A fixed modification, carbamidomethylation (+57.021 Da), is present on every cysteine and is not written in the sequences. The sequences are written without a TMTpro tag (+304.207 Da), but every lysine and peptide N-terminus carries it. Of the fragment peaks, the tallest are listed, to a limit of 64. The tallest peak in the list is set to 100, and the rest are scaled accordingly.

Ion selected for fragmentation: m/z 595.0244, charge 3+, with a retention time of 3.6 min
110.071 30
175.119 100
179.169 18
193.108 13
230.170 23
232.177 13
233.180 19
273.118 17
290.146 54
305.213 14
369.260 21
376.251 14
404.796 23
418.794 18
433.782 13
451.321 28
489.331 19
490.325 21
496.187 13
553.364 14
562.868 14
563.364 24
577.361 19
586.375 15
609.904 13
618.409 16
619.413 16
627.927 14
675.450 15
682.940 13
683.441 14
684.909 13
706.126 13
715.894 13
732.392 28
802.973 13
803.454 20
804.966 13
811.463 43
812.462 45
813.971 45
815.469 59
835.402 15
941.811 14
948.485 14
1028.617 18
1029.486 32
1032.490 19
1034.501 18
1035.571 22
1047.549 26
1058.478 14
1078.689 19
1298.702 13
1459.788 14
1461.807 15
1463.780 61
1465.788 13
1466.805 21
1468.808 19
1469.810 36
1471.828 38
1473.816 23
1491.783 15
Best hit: KVISSLQEDR
Certainty: 0.75
Also possible: other (confidence 0.25)
Fragment ions: 175.119 -> y1 | 273.118 -> y2-NH3 | 290.146 -> y2 | 305.213 -> intact tag | 369.260 -> b1++ | 418.794 -> b2++ | 553.364 -> b5-H2O++ | 609.904 -> b6-H2O++ | 682.940 -> b7++ | 683.441 -> b7++ 13C | 804.966 -> b9++

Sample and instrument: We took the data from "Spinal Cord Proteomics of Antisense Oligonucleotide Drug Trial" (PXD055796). The sample comes from Homo sapiens. Experimental condition: run type: fraction series; material: spinal cord tissue; extract: high-pH reversed-phase peptide fraction; fraction: 05. Protease for the digest: trypsin. The measurements used Orbitrap Astral as the mass spectrometer and HCD for fragmentation.